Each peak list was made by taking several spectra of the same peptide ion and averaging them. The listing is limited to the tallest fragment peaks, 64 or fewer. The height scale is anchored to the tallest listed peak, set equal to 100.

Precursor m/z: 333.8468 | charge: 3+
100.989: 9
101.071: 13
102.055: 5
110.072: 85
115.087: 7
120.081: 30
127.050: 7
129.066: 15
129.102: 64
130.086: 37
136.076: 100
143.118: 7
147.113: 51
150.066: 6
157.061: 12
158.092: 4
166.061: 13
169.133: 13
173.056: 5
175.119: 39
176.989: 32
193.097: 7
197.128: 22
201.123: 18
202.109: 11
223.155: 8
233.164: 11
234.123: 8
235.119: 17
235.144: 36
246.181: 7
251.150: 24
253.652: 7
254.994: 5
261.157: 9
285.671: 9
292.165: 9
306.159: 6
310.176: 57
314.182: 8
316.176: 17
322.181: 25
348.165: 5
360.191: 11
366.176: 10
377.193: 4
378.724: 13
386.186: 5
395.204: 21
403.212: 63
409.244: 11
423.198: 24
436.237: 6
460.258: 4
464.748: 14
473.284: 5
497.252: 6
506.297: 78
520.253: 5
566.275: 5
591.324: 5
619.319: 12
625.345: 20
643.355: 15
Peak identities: {"147.113": "y1 +K", "310.176": "y2 +Y", "409.244": "y3 +V", "506.297": "y4 +P", "253.652": "y4^2", "643.355": "y5 +H", "322.181": "y5^2", "378.724": "y6^2 +I", "436.237": "y7^2 +D", "464.748": "y8^2 +G", "129.066": "b2 +AG", "129.102": "y1-H2O", "130.086": "y1-NH3", "292.165": "y2-H2O", "101.071": "a2", "169.133": "internal-PV-CO", "173.056": "internal-GD", "197.128": "internal-PV", "223.155": "internal-IH-CO", "235.119": "internal-HP", "251.150": "internal-IH", "360.191": "internal-PVY", "366.176": "internal-DIH", "423.198": "internal-GDIH", "497.252": "internal-HPVY", "110.072": "Imm-H", "136.076": "Imm-Y"}
Candidates:
* AGDIHPVYK, 0.99
PTMs: none
Elemental formula: C46H70N12O13
Calculated mass: 998.5185 Da
Cleavages seen: 8 of 8
Source protein: 2',3'-cyclic-nucleotide 2'-phosphodiesterase/3'-nucleotidase (cpdB, P08331)
Protein positions: 94-102
Species: Escherichia coli

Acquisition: Source species: Escherichia coli. These are HCD spectra.